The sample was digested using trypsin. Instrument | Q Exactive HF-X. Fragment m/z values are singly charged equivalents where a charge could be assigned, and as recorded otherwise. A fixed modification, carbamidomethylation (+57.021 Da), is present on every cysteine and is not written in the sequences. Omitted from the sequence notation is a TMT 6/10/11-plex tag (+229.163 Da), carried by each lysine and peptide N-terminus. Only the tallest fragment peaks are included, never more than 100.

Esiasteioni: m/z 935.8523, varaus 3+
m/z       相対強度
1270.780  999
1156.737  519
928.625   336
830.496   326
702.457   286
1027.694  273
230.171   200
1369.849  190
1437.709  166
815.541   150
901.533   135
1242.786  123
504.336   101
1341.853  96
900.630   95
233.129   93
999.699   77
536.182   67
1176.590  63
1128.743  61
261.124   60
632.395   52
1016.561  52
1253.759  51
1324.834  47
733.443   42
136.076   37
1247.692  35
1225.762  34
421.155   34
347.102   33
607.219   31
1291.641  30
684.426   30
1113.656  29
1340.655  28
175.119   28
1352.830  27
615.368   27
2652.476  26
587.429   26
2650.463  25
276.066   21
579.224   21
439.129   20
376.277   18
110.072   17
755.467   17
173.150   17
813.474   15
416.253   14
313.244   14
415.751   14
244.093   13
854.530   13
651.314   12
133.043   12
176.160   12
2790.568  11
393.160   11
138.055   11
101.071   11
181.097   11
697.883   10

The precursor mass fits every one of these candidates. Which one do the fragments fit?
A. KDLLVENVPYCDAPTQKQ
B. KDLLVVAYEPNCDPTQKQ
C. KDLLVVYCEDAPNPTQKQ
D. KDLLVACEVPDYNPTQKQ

KDLLVENVPYCDAPTQKQ, candidate A. How many b and y ions match? 16 for A, 10 for B, 10 for C and 10 for D.

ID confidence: firm
Annotated peaks:
101.071  Q immonium
133.043  C(cam) immonium
136.076  Y immonium
230.171  tag ion
233.129  internal-PY-CO
244.093  internal-EN
261.124  internal-PY
276.066  internal-CD
347.102  internal-CDA
415.751  y5^2
416.253  y5^2 iso1
421.155  internal-PYC
439.129  internal-YCD
504.336  y2
536.182  internal-PYCD
587.429  b1
607.219  internal-PYCDA
615.368  y3-NH3
632.395  y3
684.426  internal-PTQK
702.457  b2
733.443  y4
813.474  y5-NH3
815.541  b3
830.496  y5
900.630  a4
901.533  y6
928.625  b4
999.699  a5
1016.561  y7
1027.694  b5
1128.743  a6
1156.737  b6
1176.590  y8
1242.786  a7
1253.759  b7-NH3
1270.780  b7
1341.853  a8
1352.830  b8-NH3
1369.849  b8